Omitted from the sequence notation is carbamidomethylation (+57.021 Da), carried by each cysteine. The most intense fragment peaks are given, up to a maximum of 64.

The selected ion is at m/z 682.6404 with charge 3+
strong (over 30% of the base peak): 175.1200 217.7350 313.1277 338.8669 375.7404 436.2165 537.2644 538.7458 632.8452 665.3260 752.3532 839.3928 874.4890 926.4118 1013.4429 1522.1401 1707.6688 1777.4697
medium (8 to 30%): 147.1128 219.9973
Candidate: KIDDMTNNTSSSSQTSSSR, 0.90
Elemental formula: C77H132N26O37S | Calculated monoisotopic mass: 2044.8967 Da | Mass error: +1.3 ppm | Explained intensity: 52% | Cleavages seen: 8 of 18 | Neutral mass: 2044.899 Da | Residues whose order the peaks leave open: K1-T9
Peaks accounted for: 175.1200 (y1), 436.2165 (y4), 537.2644 (y5), 665.3260 (y6), 752.3532 (y7), 839.3928 (y8), 926.4118 (y9), 1013.4429 (y10)

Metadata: Apparently 1 µg total protein injected on a Q Exactive with a 12 cm column at room temperature; acetic acid may have been used in extraction. Proteolysis was carried out with trypsin. The peptide ions were fragmented by HCD.